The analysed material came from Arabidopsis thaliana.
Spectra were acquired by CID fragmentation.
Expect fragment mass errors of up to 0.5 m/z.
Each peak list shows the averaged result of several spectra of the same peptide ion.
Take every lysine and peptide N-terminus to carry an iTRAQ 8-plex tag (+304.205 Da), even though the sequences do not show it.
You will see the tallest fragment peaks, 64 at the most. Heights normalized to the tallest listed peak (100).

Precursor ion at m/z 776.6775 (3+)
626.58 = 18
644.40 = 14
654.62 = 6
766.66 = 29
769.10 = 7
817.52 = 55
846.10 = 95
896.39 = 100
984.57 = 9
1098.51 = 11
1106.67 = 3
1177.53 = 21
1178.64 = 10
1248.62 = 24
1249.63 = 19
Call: SGGGGGYSGGGGGGYSGGGGGGYER
Posterior probability: 60%
Identified fragments: 626.58: b14-H2O²⁺; 644.40: y15²⁺; 817.52: b18²⁺; 846.10: b19²⁺; 896.39: y10; 984.57: b9; 1098.51: b11